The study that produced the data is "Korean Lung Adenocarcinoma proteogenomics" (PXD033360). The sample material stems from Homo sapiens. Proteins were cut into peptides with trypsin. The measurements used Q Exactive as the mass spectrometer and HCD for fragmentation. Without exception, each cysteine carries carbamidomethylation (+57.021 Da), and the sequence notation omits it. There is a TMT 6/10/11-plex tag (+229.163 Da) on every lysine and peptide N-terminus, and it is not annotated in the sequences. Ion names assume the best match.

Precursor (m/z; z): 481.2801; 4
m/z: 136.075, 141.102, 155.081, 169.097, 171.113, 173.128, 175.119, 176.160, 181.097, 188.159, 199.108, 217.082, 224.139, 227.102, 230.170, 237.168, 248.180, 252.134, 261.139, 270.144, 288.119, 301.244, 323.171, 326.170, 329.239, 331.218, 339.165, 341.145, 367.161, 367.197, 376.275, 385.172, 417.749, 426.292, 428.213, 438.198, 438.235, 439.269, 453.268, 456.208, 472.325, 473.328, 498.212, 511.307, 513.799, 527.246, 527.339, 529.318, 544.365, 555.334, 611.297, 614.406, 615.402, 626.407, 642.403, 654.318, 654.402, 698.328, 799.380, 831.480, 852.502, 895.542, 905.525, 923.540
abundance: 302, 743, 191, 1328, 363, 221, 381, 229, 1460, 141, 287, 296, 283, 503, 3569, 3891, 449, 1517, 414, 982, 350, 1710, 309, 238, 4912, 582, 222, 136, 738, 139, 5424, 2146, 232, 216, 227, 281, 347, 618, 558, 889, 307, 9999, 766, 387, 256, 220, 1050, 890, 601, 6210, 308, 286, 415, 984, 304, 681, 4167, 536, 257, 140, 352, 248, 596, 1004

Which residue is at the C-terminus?
Residue: lysine (K).

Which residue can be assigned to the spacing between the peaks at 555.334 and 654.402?
The separation is 99.068, consistent with valine (V) at residue mass 99.068.

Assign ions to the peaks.
376.275	y1 +K
473.328	y2 +P
237.168	y2^2
544.365	y3 +A
615.402	y4 +A
831.480	y6 +TD
329.239	b1 +V
426.292	b2 +P
555.334	b3 +E
654.402	b4 +V
852.502	b6 +PT
923.540	b7 +A
905.525	b7-H2O
301.244	a1
527.339	a3
626.407	a4
895.542	a7
141.102	internal-AP-CO
169.097	internal-AP
171.113	internal-PT-CO
181.097	internal-PT-H2O
199.108	internal-PT
217.082	internal-TD
227.102	internal-PE
252.134	internal-PTA-H2O
270.144	internal-PTA
288.119	internal-ATD
326.170	internal-PEV
367.197	internal-PTAP
385.172	internal-PATD
438.235	internal-PTAPA
456.208	internal-PATDA
527.246	internal-PATDAA
230.170	whole tag

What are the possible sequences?
VPEVPTAPATDAAPK (prob. 99%)

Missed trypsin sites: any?
None were missed.

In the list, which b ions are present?
b1, b2, b3, b4, b6 and b7.

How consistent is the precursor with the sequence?
Theory gives m/z 481.2804; the error is then -0.7 ppm.